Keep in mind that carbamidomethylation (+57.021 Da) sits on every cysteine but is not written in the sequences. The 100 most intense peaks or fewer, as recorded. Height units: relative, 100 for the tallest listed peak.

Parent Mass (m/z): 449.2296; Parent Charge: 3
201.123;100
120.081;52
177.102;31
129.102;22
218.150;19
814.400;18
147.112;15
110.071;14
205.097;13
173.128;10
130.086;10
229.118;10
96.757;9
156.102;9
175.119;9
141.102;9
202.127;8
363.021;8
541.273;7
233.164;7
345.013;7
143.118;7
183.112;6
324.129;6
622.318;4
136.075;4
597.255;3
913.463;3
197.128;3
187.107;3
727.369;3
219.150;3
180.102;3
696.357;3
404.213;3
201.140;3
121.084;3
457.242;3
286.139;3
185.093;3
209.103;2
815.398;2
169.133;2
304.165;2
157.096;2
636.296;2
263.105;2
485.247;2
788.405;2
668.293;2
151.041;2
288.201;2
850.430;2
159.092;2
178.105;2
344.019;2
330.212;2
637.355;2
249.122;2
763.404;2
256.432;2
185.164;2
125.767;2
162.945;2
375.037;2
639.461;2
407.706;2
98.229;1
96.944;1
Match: DIGFVSSVHADAK
Assignment confidence: 0.99
Modifications: none
Formula: C59H92N16O20
Calculated mass: 1344.6674 Da
Explained intensity: 69%
Backbone bonds with an ion: 9 of 12
Order not fixed by the main ion series: D1-I2, S7-V8, A10-D11
Interpreted peaks:
mz,ion
110.071,immonium H
120.081,immonium F
121.084,immonium F 13C
129.102,y1-18
130.086,y1-17
147.112,y1
177.102,internal GF-28
178.105,internal GF-28 13C
187.107,internal VS
201.123,a2
202.127,a2 13C
205.097,internal GF
209.103,internal HA
218.150,y2
229.118,b2
286.139,b3
304.165,internal GFV
324.129,internal HAD
404.213,y4
407.706,y8^2
457.242,y9^2
541.273,y5
727.369,y7
814.400,y8
815.398,y8 13C

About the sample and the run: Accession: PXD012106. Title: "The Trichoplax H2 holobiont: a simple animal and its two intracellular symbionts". Origin (species): Trichoplax sp. H2. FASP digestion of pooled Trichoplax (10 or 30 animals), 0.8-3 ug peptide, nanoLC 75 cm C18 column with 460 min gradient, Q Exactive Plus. Proteins were cut into peptides with trypsin. Fragmentation mode: HCD.